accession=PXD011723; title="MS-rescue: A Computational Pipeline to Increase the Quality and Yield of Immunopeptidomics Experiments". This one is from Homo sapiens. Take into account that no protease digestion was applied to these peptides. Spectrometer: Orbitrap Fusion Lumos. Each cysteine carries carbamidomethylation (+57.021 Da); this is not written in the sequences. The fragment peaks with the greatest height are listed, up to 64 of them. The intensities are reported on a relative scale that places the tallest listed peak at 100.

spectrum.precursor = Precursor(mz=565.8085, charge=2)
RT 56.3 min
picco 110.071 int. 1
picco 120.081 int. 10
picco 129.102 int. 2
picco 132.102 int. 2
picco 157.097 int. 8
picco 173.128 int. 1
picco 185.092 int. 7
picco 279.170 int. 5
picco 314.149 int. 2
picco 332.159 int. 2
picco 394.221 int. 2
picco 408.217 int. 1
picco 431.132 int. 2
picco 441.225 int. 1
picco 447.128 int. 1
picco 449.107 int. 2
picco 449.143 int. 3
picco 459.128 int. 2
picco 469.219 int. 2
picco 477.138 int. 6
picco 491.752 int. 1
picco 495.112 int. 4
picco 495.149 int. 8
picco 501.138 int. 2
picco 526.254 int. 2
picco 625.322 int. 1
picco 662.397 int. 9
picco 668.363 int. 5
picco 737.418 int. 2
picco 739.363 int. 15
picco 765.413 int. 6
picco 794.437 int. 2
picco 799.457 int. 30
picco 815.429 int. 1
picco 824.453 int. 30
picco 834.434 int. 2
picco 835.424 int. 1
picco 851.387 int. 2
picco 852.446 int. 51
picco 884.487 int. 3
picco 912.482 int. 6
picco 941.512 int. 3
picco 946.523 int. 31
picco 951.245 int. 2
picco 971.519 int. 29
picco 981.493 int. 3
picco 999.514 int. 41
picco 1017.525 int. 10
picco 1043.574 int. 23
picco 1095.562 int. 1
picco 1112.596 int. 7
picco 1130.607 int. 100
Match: SPFHRNLFL
Confidence in the match: almost certain, 99%
Other candidates: none close
Intensity explained: 83%; Bonds covered: 8 of 8; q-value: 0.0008; Residues the ladder does not order: none
Interpreted peaks: 1130.607 (p) | 852.446 (b7) | 999.514 (b8) | 946.523 (y7) | 824.453 (a7) | 799.457 (y6) | 971.519 (a8) | 1043.574 (y8) | 739.363 (b6) | 120.081 (immonium F) | 662.397 (y5) | 157.097 (a2) | 185.092 (b2) | 765.413 (internal-PFHRNL) | 279.170 (y2) | 834.434 (b7-H2O) | 314.149 (b3-H2O) | 469.219 (b4) | 132.102 (y1) | 332.159 (b3) | 441.225 (a4) | 835.424 (b7-NH3) | 491.752 (b8-NH3^2) | 625.322 (b5) | 110.071 (immonium H)